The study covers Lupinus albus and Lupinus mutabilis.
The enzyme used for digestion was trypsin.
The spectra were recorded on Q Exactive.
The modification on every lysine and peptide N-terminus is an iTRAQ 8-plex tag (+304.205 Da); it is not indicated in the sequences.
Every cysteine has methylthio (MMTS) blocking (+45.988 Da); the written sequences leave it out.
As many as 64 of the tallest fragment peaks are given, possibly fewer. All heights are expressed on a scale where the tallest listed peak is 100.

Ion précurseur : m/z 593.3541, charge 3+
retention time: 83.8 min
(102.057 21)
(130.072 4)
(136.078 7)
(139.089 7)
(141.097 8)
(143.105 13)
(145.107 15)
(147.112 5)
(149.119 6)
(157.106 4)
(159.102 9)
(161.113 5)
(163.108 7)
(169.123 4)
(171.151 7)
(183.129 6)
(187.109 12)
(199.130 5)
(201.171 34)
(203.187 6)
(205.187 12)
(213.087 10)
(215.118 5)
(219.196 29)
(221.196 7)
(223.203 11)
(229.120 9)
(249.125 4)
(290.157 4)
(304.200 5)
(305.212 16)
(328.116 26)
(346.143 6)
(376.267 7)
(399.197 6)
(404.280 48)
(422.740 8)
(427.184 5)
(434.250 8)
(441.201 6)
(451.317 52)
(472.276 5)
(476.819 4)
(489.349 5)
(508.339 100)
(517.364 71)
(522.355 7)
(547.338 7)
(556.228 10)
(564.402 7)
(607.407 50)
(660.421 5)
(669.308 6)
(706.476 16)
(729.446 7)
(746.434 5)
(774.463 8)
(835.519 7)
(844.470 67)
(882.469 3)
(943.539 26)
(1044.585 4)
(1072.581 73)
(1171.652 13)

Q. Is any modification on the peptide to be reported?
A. No.

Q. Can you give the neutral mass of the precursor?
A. By the relation M = (m/z − 1.00728) × 3, M is 1777.040 Da.

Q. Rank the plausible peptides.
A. VLPDDVEVVGK
Confidence: secure

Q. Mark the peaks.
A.
internal-PD 213.087
whole tag 305.212
internal-PDD 328.116
b_1+ 404.280
internal-PDDV 427.184
y_1+ 451.317
y_2+ 508.339
b_2+ 517.364
internal-PDDVE 556.228
y_3+ 607.407
y_4+ 706.476
b_4+ 729.446
y_5+ 835.519
b_5+ 844.470
b_6+ 943.539
a_7+ 1044.585
b_7+ 1072.581
b_8+ 1171.652

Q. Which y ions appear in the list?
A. y1, y2, y3, y4 and y5.

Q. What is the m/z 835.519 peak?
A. m/z 835.519 is y_5+: the last 5 residues (EVVGK), charge 1+.